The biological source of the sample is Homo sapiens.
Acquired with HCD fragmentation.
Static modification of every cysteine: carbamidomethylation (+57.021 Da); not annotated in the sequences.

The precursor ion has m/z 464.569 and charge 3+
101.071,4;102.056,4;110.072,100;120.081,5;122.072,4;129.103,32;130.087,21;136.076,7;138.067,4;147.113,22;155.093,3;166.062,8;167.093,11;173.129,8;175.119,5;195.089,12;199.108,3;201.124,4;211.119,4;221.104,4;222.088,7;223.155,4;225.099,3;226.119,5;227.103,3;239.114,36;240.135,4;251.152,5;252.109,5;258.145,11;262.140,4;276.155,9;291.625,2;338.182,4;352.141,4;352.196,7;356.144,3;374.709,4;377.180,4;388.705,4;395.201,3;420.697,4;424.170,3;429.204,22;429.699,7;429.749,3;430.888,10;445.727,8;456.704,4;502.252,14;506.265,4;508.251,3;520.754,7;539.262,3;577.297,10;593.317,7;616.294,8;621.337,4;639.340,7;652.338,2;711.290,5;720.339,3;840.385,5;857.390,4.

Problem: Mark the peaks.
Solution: 110.072 imm H, 239.114 b2, 129.103 y1-H2O, 147.113 y1, 130.087 y1-NH3, 502.252 y4, 258.145 y2-H2O, 577.297 y10^2+, 430.888 y11^3+, 276.155 y2, 445.727 b8^2+, 173.129 int LS-CO, 616.294 y5, 520.754 y9^2+, 639.340 b6, 352.196 b3, 251.152 int HL, 252.109 int HN, 840.385 y7, 102.056 imm E, 377.180 y6^2+, 420.697 y7^2+, 221.104 b2-H2O, 201.124 int LS, 338.182 int HLS, 388.705 b7^2+, 211.119 a2, 223.155 int HL-CO, 621.337 b6-H2O, 356.144 int PEQ(+0.98), 227.103 int PE, 199.108 int PE-CO, 225.099 int SH

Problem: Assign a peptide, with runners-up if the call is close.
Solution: THLSLSHNPEQ(+0.98)K
Match probability: 99%
Also possible: none found